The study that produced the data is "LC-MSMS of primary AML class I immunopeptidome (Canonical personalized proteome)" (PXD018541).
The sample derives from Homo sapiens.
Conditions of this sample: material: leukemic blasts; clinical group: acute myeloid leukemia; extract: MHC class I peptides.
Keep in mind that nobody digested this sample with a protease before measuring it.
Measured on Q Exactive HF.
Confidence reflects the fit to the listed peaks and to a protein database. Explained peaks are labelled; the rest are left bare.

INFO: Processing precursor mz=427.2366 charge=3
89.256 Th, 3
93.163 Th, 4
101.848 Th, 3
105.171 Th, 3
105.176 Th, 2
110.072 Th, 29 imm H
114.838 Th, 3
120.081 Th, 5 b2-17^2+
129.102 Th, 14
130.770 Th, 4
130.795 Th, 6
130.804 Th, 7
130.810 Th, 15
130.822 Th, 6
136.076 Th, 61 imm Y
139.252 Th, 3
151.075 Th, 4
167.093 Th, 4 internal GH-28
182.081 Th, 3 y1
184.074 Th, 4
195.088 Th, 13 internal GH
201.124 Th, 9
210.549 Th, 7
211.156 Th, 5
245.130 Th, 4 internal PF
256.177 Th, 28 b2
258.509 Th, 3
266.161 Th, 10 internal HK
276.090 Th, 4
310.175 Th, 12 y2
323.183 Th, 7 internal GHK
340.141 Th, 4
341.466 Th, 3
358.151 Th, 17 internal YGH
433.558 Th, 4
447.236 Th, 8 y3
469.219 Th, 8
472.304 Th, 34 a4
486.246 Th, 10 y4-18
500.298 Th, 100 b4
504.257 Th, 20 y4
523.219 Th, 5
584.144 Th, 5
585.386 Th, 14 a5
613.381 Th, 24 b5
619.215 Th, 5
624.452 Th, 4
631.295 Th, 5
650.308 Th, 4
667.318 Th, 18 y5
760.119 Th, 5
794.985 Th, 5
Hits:
1. RVPFIYGHKY (prob. 99%)
Chemical formula: C63H90N16O13; Precursor error: +0.5 ppm; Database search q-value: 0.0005; Protein's organism: Homo sapiens